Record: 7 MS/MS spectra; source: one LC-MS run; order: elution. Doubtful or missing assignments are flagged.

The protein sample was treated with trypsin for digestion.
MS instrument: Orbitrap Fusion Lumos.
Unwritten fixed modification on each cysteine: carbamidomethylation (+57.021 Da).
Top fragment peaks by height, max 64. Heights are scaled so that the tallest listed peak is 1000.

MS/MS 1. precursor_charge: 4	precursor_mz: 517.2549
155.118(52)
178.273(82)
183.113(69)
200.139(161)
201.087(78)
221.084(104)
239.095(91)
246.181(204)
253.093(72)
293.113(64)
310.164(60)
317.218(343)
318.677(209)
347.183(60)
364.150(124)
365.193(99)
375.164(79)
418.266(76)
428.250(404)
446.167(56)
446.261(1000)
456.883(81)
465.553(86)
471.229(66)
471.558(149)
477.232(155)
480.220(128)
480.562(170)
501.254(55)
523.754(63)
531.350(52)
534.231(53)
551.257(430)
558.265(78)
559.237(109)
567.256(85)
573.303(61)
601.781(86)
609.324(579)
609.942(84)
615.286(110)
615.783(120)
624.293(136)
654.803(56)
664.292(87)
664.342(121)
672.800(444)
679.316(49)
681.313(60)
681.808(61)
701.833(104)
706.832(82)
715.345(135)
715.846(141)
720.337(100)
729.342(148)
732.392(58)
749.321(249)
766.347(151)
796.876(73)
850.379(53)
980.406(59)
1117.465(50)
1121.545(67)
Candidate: NLHDALSGHTSNN(-nh3)IYEAVK (toss-up); NLHDALSGHTSN(-nh3)NIYEAVK (long shot)
Observed mass: 2064.990 Da
Fragment matches (top candidate):
155.118(52) = unknown
178.273(82) = unknown
183.113(69) = unknown
200.139(161) = a2
201.087(78) = internal EA
221.084(104) = unknown
239.095(91) = unknown
246.181(204) = y2
253.093(72) = internal HD
293.113(64) = internal YE
310.164(60) = unknown
317.218(343) = y3
318.677(209) = unknown
347.183(60) = b3-H2O
364.150(124) = internal YEA
365.193(99) = b3
375.164(79) = unknown
418.266(76) = unknown
428.250(404) = y4-H2O
446.167(56) = unknown
446.261(1000) = y4
456.883(81) = unknown
465.553(86) = unknown
471.229(66) = unknown
471.558(149) = unknown
477.232(155) = internal IYEA
480.220(128) = b4
480.562(170) = unknown
501.254(55) = unknown
523.754(63) = b10(2+)
531.350(52) = unknown
534.231(53) = b5-NH3
551.257(430) = b5
558.265(78) = b11-H2O(2+)
559.237(109) = unknown
567.256(85) = unknown
573.303(61) = unknown
601.781(86) = unknown
609.324(579) = y5
609.942(84) = unknown
615.286(110) = b12-H2O(2+)
615.783(120) = b12-NH3(2+)
624.293(136) = b12(2+)
654.803(56) = unknown
664.292(87) = b13-NH3(2+)
664.342(121) = b6
672.800(444) = b13(2+)
679.316(49) = unknown
681.313(60) = unknown
681.808(61) = unknown
701.833(104) = y13(2+)
706.832(82) = unknown
715.345(135) = unknown
715.846(141) = unknown
720.337(100) = b14-H2O(2+)
729.342(148) = b14(2+)
732.392(58) = unknown
749.321(249) = unknown
766.347(151) = unknown
796.876(73) = unknown
850.379(53) = unknown
980.406(59) = unknown
1117.465(50) = unknown
1121.545(67) = y10

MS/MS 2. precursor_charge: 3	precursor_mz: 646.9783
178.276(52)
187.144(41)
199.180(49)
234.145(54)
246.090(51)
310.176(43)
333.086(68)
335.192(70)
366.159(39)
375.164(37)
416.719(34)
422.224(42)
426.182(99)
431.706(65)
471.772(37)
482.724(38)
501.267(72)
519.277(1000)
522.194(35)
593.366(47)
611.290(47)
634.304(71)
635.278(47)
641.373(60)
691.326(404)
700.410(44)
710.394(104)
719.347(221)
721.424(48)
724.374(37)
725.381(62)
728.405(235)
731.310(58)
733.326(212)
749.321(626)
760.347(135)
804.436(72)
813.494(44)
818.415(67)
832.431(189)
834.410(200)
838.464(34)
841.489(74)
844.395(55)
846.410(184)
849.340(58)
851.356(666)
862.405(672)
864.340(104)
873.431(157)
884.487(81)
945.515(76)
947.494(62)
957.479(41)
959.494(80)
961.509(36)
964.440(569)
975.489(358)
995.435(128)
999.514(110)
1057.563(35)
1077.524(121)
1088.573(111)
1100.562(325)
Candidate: no peptide assigned
Observed mass: 1937.913 Da

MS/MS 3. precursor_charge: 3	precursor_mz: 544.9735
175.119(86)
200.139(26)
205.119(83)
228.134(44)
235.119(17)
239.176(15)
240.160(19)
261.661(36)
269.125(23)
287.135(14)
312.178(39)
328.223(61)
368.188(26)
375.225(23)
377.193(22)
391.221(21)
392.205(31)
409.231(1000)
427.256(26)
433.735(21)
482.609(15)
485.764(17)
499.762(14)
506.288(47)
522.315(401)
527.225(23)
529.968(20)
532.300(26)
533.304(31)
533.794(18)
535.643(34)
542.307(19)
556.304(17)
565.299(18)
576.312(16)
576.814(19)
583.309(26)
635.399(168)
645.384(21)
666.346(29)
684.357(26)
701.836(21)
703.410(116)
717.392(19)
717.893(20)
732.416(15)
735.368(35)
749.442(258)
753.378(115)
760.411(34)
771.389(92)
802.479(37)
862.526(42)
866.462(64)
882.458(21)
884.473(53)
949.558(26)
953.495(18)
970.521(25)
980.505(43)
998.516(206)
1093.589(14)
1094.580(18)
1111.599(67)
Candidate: SCIPEAILNLPHLR (likely)
Observed mass: 1631.899 Da
Fragment matches:
175.119(86) = y1
200.139(26) = unknown
205.119(83) = unknown
228.134(44) = unknown
235.119(17) = unknown
239.176(15) = unknown
240.160(19) = unknown
261.661(36) = y4(2+)
269.125(23) = unknown
287.135(14) = unknown
312.178(39) = unknown
328.223(61) = unknown
368.188(26) = unknown
375.225(23) = y6(2+)
377.193(22) = unknown
391.221(21) = unknown
392.205(31) = unknown
409.231(1000) = unknown
427.256(26) = internal EAIL
433.735(21) = unknown
482.609(15) = unknown
485.764(17) = unknown
499.762(14) = unknown
506.288(47) = unknown
522.315(401) = y4
527.225(23) = unknown
529.968(20) = unknown
532.300(26) = unknown
533.304(31) = unknown
533.794(18) = unknown
535.643(34) = unknown
542.307(19) = unknown
556.304(17) = unknown
565.299(18) = unknown
576.312(16) = unknown
576.814(19) = unknown
583.309(26) = unknown
635.399(168) = y5
645.384(21) = unknown
666.346(29) = unknown
684.357(26) = unknown
701.836(21) = unknown
703.410(116) = unknown
717.392(19) = unknown
717.893(20) = unknown
732.416(15) = y6-NH3
735.368(35) = unknown
749.442(258) = y6
753.378(115) = unknown
760.411(34) = unknown
771.389(92) = unknown
802.479(37) = unknown
862.526(42) = y7
866.462(64) = unknown
882.458(21) = unknown
884.473(53) = unknown
949.558(26) = unknown
953.495(18) = unknown
970.521(25) = unknown
980.505(43) = unknown
998.516(206) = unknown
1093.589(14) = unknown
1094.580(18) = unknown
1111.599(67) = unknown

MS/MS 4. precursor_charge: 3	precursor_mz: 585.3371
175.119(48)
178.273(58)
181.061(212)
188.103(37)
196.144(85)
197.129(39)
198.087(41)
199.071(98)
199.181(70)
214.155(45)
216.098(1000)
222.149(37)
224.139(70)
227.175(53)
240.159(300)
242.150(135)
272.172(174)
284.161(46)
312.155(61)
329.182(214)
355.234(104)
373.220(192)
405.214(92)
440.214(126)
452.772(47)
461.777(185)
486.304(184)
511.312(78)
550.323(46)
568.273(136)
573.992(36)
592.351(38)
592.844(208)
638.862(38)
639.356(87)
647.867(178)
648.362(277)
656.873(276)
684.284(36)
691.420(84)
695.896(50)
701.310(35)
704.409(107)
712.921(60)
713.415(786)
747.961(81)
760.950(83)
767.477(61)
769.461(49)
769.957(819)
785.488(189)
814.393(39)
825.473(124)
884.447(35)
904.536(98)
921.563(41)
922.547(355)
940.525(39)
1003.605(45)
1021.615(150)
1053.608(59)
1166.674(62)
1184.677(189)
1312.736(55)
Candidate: SQLLQLRTQRP(ox)LER (long shot)
Observed mass: 1752.989 Da
Fragment matches:
175.119(48) = y1
178.273(58) = unknown
181.061(212) = unknown
188.103(37) = a2
196.144(85) = unknown
197.129(39) = unknown
198.087(41) = b2-H2O
199.071(98) = b2-NH3
199.181(70) = internal LL-CO
214.155(45) = internal QL-CO
216.098(1000) = b2
222.149(37) = unknown
224.139(70) = unknown
227.175(53) = internal LL
240.159(300) = unknown
242.150(135) = internal QL
272.172(174) = unknown
284.161(46) = unknown
312.155(61) = b3-NH3
329.182(214) = b3
355.234(104) = internal QLL
373.220(192) = unknown
405.214(92) = unknown
440.214(126) = unknown
452.772(47) = unknown
461.777(185) = b8-H2O(2+)
486.304(184) = unknown
511.312(78) = unknown
550.323(46) = unknown
568.273(136) = unknown
573.992(36) = unknown
592.351(38) = unknown
592.844(208) = y9(2+)
638.862(38) = unknown
639.356(87) = unknown
647.867(178) = y10-H2O(2+)
648.362(277) = y10-NH3(2+)
656.873(276) = y10(2+)
684.284(36) = unknown
691.420(84) = unknown
695.896(50) = unknown
701.310(35) = unknown
704.409(107) = y11-H2O(2+)
712.921(60) = unknown
713.415(786) = y11(2+)
747.961(81) = unknown
760.950(83) = y12-H2O(2+)
767.477(61) = unknown
769.461(49) = unknown
769.957(819) = y12(2+)
785.488(189) = unknown
814.393(39) = unknown
825.473(124) = y13-NH3(2+)
884.447(35) = unknown
904.536(98) = unknown
921.563(41) = unknown
922.547(355) = b8-H2O
940.525(39) = unknown
1003.605(45) = unknown
1021.615(150) = unknown
1053.608(59) = unknown
1166.674(62) = y9-H2O
1184.677(189) = y9
1312.736(55) = y10

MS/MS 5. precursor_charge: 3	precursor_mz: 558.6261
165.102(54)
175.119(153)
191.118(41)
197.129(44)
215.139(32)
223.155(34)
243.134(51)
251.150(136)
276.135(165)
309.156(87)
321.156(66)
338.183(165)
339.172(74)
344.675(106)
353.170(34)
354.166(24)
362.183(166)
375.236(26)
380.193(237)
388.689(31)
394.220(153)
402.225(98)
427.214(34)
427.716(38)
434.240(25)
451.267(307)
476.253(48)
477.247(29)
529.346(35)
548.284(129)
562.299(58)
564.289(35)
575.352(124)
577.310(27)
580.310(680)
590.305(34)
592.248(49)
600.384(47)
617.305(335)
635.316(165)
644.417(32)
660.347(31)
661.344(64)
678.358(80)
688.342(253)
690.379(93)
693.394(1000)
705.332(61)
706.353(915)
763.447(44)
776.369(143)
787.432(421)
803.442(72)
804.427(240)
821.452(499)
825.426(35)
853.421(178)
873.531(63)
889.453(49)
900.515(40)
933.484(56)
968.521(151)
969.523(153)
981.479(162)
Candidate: unknown
Observed mass: 1672.856 Da

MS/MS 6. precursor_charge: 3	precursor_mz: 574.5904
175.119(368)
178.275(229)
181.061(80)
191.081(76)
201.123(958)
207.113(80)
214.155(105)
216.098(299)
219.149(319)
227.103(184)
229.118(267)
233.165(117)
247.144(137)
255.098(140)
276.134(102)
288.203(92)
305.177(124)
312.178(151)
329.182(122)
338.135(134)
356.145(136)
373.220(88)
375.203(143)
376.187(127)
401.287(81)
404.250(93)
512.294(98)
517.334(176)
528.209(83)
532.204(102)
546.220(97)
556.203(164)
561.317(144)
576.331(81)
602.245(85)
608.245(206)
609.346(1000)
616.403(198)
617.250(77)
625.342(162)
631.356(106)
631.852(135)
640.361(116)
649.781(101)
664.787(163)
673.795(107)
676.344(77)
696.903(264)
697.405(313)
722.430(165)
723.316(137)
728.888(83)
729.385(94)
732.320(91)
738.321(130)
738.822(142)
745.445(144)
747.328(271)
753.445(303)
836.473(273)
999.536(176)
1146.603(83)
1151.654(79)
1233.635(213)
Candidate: DLFLASCSQDCLIR + an aluminium ion in place of three protons (+23.958 Da) (site open) (very likely)
Observed mass: 1720.749 Da
Fragment matches:
175.119(368) = y1
178.275(229) = unknown
181.061(80) = unknown
191.081(76) = unknown
201.123(958) = a2
207.113(80) = unknown
214.155(105) = unknown
216.098(299) = unknown
219.149(319) = unknown
227.103(184) = unknown
229.118(267) = b2
233.165(117) = unknown
247.144(137) = unknown
255.098(140) = unknown
276.134(102) = unknown
288.203(92) = y2
305.177(124) = unknown
312.178(151) = unknown
329.182(122) = unknown
338.135(134) = unknown
356.145(136) = unknown
373.220(88) = unknown
375.203(143) = unknown
376.187(127) = b3
401.287(81) = y3
404.250(93) = unknown
512.294(98) = unknown
517.334(176) = unknown
528.209(83) = unknown
532.204(102) = unknown
546.220(97) = unknown
556.203(164) = unknown
561.317(144) = y4
576.331(81) = unknown
602.245(85) = unknown
608.245(206) = y10-H2O(2+)
609.346(1000) = unknown
616.403(198) = unknown
617.250(77) = y10(2+)
625.342(162) = unknown
631.356(106) = unknown
631.852(135) = unknown
640.361(116) = unknown
649.781(101) = unknown
664.787(163) = y11-H2O(2+)
673.795(107) = y11(2+)
676.344(77) = unknown
696.903(264) = unknown
697.405(313) = unknown
722.430(165) = unknown
723.316(137) = unknown
728.888(83) = unknown
729.385(94) = unknown
732.320(91) = unknown
738.321(130) = y12-H2O(2+)
738.822(142) = y12-H2O(2+)+i
745.445(144) = unknown
747.328(271) = y12(2+)
753.445(303) = unknown
836.473(273) = unknown
999.536(176) = unknown
1146.603(83) = unknown
1151.654(79) = unknown
1233.635(213) = unknown

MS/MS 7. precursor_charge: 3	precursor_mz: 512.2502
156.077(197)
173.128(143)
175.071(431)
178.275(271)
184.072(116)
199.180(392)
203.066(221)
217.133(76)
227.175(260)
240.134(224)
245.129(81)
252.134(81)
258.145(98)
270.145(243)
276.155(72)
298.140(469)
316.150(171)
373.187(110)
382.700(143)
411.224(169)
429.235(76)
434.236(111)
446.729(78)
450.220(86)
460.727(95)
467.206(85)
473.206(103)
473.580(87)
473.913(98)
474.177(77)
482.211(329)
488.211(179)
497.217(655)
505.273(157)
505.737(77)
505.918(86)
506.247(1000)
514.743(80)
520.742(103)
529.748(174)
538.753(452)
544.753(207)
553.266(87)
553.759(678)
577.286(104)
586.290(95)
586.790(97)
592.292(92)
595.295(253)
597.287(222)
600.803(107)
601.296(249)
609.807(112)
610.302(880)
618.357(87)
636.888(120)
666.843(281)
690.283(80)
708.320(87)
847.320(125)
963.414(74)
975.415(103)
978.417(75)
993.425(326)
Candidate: unidentified
Observed mass: 1533.729 Da